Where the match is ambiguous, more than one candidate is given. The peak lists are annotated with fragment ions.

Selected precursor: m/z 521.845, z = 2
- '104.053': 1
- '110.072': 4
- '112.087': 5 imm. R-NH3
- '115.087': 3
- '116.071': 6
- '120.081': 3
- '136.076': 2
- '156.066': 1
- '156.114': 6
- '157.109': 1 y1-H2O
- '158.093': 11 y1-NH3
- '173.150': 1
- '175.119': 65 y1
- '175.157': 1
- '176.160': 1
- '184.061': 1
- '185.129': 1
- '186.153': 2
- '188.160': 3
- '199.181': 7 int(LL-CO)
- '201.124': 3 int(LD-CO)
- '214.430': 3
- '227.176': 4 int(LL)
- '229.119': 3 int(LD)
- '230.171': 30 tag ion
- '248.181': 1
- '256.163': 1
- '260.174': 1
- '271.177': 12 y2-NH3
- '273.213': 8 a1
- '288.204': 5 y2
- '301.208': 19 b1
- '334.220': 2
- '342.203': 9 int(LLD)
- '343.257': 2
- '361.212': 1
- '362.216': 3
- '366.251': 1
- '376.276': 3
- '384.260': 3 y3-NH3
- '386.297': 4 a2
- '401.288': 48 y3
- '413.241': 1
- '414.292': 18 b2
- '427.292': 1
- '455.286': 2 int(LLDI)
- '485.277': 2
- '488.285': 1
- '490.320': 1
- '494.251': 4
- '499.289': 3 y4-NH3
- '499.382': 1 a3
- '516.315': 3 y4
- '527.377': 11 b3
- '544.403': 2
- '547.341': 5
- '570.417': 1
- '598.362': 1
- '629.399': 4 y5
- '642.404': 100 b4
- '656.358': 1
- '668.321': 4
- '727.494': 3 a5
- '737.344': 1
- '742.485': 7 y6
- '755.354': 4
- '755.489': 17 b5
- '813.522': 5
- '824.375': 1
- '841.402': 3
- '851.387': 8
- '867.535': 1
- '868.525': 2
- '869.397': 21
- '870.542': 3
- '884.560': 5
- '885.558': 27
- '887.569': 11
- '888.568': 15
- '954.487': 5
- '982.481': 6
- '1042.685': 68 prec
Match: [+229.1629]-ALLDIIR
Reliability: 80%
Could also be: [+229.1629]-ALLDLIR (prob. 15%)
These differ only by I and L, which have the same mass.

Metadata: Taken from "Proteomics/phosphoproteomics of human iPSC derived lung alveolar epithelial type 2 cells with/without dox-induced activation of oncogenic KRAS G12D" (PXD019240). Species sampled: Homo sapiens. Conditions of this sample: strain: iPSC line with NKX2-1 GFP and SFTPC tdTomato reporters; material: iPSC-derived alveolar epithelial type 2 cells; genotype: doxycycline-inducible KRAS G12D in AAVS1; extract: whole proteome; tmt mix: doxycycline vs vehicle. Enzymatic digestion was performed using trypsin. Measured on Q Exactive HF-X. Charge deconvolution was applied to those fragments whose charge was readable.